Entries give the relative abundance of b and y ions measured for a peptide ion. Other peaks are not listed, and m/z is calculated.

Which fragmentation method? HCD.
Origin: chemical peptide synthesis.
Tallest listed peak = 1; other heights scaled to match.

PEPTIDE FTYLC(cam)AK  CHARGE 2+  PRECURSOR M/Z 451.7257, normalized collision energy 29
m/z 654.328 intensité 1.000 [y5]
m/z 378.181 intensité 0.640 [y3]
m/z 755.376 intensité 0.570 [y6]
m/z 491.265 intensité 0.470 [y4]
m/z 249.123 intensité 0.230 [b2]
m/z 218.150 intensité 0.150 [y2]
m/z 147.113 intensité 0.120 [y1]
m/z 327.668 intensité 0.010 [y5^2]

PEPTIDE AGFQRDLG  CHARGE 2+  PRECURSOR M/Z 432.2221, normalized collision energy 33
m/z 588.310 intensité 1.000 [y5]
m/z 792.400 intensité 0.830 [y7]
m/z 735.378 intensité 0.480 [y6]
m/z 460.251 intensité 0.390 [y4]
m/z 675.321 intensité 0.390 [b6]
m/z 129.066 intensité 0.220 [b2]
m/z 276.134 intensité 0.070 [b3]
m/z 338.164 intensité 0.060 [b6^2]
m/z 368.193 intensité 0.060 [y6^2]
m/z 189.123 intensité 0.040 [y2]
m/z 560.294 intensité 0.040 [b5]

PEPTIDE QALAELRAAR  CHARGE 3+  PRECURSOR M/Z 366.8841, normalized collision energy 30
m/z 393.733 intensité 1.000 [y7^2]
m/z 450.275 intensité 0.660 [y8^2]
m/z 293.693 intensité 0.570 [y5^2]
m/z 358.214 intensité 0.240 [y6^2]
m/z 485.793 intensité 0.210 [y9^2]
m/z 175.119 intensité 0.130 [y1]
m/z 317.193 intensité 0.080 [y3]
m/z 200.103 intensité 0.020 [b2]
m/z 246.156 intensité 0.020 [y2]
m/z 237.151 intensité 0.010 [y4^2]

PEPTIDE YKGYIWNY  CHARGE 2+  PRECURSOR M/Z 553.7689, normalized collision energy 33
m/z 182.081 intensité 1.000 [y1]
m/z 625.334 intensité 0.530 [b5]
m/z 296.124 intensité 0.360 [y2]
m/z 811.414 intensité 0.300 [b6]
m/z 512.250 intensité 0.240 [b4]
m/z 292.166 intensité 0.230 [b2]
m/z 925.457 intensité 0.200 [b7]
m/z 349.187 intensité 0.070 [b3]
m/z 482.203 intensité 0.070 [y3]
m/z 943.467 intensité 0.070 [y7]
m/z 406.211 intensité 0.060 [b6^2]

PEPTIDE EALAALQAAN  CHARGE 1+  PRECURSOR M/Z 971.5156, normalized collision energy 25
m/z 768.425 intensité 1.000 [b8]
m/z 456.245 intensité 0.650 [b5]
m/z 697.388 intensité 0.590 [b7]
m/z 569.329 intensité 0.530 [b6]
m/z 839.462 intensité 0.480 [b9]
m/z 403.194 intensité 0.370 [y4]
m/z 516.278 intensité 0.190 [y5]
m/z 385.208 intensité 0.130 [b4]
m/z 587.315 intensité 0.110 [y6]
m/z 658.352 intensité 0.080 [y7]
m/z 314.171 intensité 0.070 [b3]
m/z 275.135 intensité 0.040 [y3]
m/z 771.436 intensité 0.040 [y8]
m/z 133.061 intensité 0.030 [y1]
m/z 204.098 intensité 0.030 [y2]

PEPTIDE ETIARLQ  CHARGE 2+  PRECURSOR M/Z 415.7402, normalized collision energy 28
m/z 487.299 intensité 1.000 [y4]
m/z 600.383 intensité 0.480 [y5]
m/z 416.262 intensité 0.330 [y3]
m/z 300.695 intensité 0.100 [y5^2]
m/z 147.076 intensité 0.090 [y1]
m/z 260.160 intensité 0.060 [y2]
m/z 701.430 intensité 0.060 [y6]
m/z 231.098 intensité 0.050 [b2]
m/z 684.404 intensité 0.030 [b6]
m/z 342.706 intensité 0.010 [b6^2]
m/z 571.320 intensité 0.010 [b5]

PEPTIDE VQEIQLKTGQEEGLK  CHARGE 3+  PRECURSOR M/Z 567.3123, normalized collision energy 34
m/z 861.431 intensité 1.000 [y8]
m/z 989.526 intensité 0.550 [y9]
m/z 228.134 intensité 0.540 [b2]
m/z 736.901 intensité 0.530 [y13^2]
m/z 147.113 intensité 0.450 [y1]
m/z 760.384 intensité 0.450 [y7]
m/z 1102.610 intensité 0.390 [y10]
m/z 703.362 intensité 0.320 [y6]
m/z 317.218 intensité 0.240 [y3]
m/z 800.931 intensité 0.240 [y14^2]
m/z 495.267 intensité 0.230 [y9^2]
m/z 357.177 intensité 0.200 [b3]
m/z 446.261 intensité 0.200 [y4]
m/z 615.838 intensité 0.190 [y11^2]
m/z 1230.669 intensité 0.100 [y11]
m/z 575.304 intensité 0.090 [y5]
m/z 260.197 intensité 0.070 [y2]

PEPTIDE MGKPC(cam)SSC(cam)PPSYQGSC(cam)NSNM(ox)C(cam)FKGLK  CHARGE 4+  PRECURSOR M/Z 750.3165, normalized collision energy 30
m/z 697.641 intensité 1.000 [y18^3]
m/z 908.342 intensité 0.968 [b8]
m/z 997.432 intensité 0.610 [y17^2]
m/z 1045.958 intensité 0.547 [y18^2]
m/z 759.829 intensité 0.432 [y13^2]
m/z 317.218 intensité 0.316 [y3]
m/z 948.906 intensité 0.232 [y16^2]
m/z 905.389 intensité 0.221 [y15^2]
m/z 748.312 intensité 0.200 [b7]
m/z 823.858 intensité 0.189 [y14^2]
m/z 147.113 intensité 0.158 [y1]
m/z 665.290 intensité 0.137 [y17^3]
m/z 445.313 intensité 0.126 [y4]
m/z 454.675 intensité 0.116 [b8^2]
m/z 731.318 intensité 0.116 [y12^2]
m/z 661.280 intensité 0.084 [b6]
m/z 1013.491 intensité 0.084 [y8]
m/z 592.382 intensité 0.074 [y5]
m/z 317.164 intensité 0.063 [b3]
m/z 503.201 intensité 0.063 [b9^2]
m/z 899.448 intensité 0.063 [y7]
m/z 374.659 intensité 0.053 [b7^2]
m/z 687.802 intensité 0.053 [y11^2]
m/z 1100.523 intensité 0.053 [y9]
m/z 189.069 intensité 0.042 [b2]
m/z 260.197 intensité 0.042 [y2]
m/z 331.143 intensité 0.042 [b6^2]
m/z 550.765 intensité 0.042 [y9^2]
m/z 607.786 intensité 0.042 [y10^2]
m/z 956.406 intensité 0.042 [y25^3]
m/z 1214.566 intensité 0.042 [y10]
m/z 1518.650 intensité 0.042 [y13]
m/z 414.217 intensité 0.021 [b4]
m/z 551.728 intensité 0.021 [b10^2]
m/z 595.244 intensité 0.021 [b11^2]
m/z 1189.480 intensité 0.021 [b11]
m/z 507.249 intensité 0.011 [y8^2]
m/z 740.805 intensité 0.011 [b13^2]

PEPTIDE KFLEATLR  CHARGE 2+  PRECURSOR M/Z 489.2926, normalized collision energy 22
m/z 849.483 intensité 1.000 [y7]
m/z 702.414 intensité 0.650 [y6]
m/z 589.330 intensité 0.240 [y5]
m/z 276.171 intensité 0.140 [b2]
m/z 460.288 intensité 0.110 [y4]
m/z 389.255 intensité 0.100 [b3]
m/z 425.245 intensité 0.040 [y7^2]
m/z 175.119 intensité 0.030 [y1]
m/z 518.297 intensité 0.020 [b4]
m/z 803.466 intensité 0.020 [b7]
m/z 288.203 intensité 0.010 [y2]

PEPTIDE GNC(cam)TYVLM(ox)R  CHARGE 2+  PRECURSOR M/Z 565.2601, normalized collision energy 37
m/z 697.370 intensité 1.000 [y5]
m/z 435.238 intensité 0.978 [y3]
m/z 534.307 intensité 0.911 [y4]
m/z 172.072 intensité 0.755 [b2]
m/z 175.119 intensité 0.733 [y1]
m/z 798.418 intensité 0.467 [y6]
m/z 332.102 intensité 0.355 [b3]
m/z 322.154 intensité 0.333 [y2]
m/z 958.448 intensité 0.156 [y7]
m/z 349.189 intensité 0.022 [y5^2]

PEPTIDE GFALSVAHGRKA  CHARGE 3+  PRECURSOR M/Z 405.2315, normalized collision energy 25
m/z 505.299 intensité 1.000 [y10^2]
m/z 469.780 intensité 0.360 [y9^2]
m/z 413.238 intensité 0.270 [y8^2]
m/z 205.097 intensité 0.170 [b2]
m/z 639.369 intensité 0.080 [y6]
m/z 568.331 intensité 0.070 [y5]
m/z 276.134 intensité 0.060 [b3]
m/z 431.272 intensité 0.060 [y4]
m/z 218.150 intensité 0.050 [y2]
m/z 369.722 intensité 0.050 [y7^2]
m/z 825.469 intensité 0.050 [y8]
m/z 284.669 intensité 0.030 [y5^2]
m/z 320.188 intensité 0.030 [y6^2]
m/z 738.437 intensité 0.010 [y7]

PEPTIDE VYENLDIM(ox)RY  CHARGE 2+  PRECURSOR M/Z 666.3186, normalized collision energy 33
m/z 713.329 intensité 1.000 [y5]
m/z 1069.498 intensité 0.954 [y8]
m/z 263.139 intensité 0.861 [b2]
m/z 940.456 intensité 0.800 [y7]
m/z 598.302 intensité 0.600 [y4]
m/z 826.413 intensité 0.400 [y6]
m/z 485.218 intensité 0.338 [y3]
m/z 1232.562 intensité 0.215 [y9]
m/z 338.182 intensité 0.200 [y2]
m/z 392.182 intensité 0.169 [b3]
m/z 506.225 intensité 0.062 [b4]
m/z 619.309 intensité 0.062 [b5]
m/z 182.081 intensité 0.031 [y1]
m/z 734.336 intensité 0.015 [b6]